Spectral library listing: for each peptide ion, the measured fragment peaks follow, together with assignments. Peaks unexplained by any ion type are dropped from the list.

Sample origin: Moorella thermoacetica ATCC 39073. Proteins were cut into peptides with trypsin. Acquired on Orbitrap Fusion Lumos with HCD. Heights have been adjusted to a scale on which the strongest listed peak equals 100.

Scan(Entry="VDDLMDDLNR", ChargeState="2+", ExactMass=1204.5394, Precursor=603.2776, mass=[175.12,187.11,201.12,215.10,229.12,330.13,344.15,402.25,415.22,443.21,517.27,632.30,763.34,876.42,991.45,1106.48], ab=[16,21,15,25,5,65,9,24,10,5,29,60,100,34,58,47], label=["y1","a2","int(DL-CO)","b2","int(DL)","b3","int(DDL)","y3","a4","b4","y4","y5","y6","y7","y8","y9"])
Probability correct: 0.99

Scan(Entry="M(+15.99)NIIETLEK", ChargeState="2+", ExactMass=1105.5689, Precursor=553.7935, mass=[129.10,130.09,147.11,245.06,258.14,262.09,276.16,311.17,356.22,375.17,389.24,490.29,619.33,732.42,845.50], ab=[37,22,49,19,44,61,55,17,19,44,78,33,57,100,35], label=["y1-H2O","y1-NH3","y1","b2-NH3","y2-H2O","b2","y2","b3-CH4SO","int(IIE)","b3","y3","y4","y5","y6","y7"])
Probability correct: 0.99

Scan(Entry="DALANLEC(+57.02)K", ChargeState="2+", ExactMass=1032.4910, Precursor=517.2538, mass=[129.10,130.09,147.11,157.13,159.08,185.13,186.09,187.07,228.13,299.17,300.16,307.14,418.18,424.22,436.19,549.27,646.29,663.31,717.32,734.35,847.44], ab=[9,5,10,12,41,9,5,36,4,9,22,44,17,5,16,17,8,53,6,100,33], label=["y1-H2O","y1-NH3","y1","int(AL-CO)","a2","int(AL)","int(AN)","b2","int(NL)","int(LAN)","b3","y2","y3-H2O","y7++","y3","y4","y5-NH3","y5","y6-NH3","y6","y7"])
Probability correct: 0.99

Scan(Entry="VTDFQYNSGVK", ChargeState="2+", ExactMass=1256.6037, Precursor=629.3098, mass=[120.08,129.10,136.08,147.11,173.13,201.12,579.78,620.31,667.34,795.40,942.47,1057.50], ab=[19,29,100,37,45,25,16,70,39,45,24,75], label=["Imm-F","y1-H2O","Imm-Y","y1","a2","b2","y10++","parent-H2O++","y6","y7","y8","y9"])
Probability correct: 0.99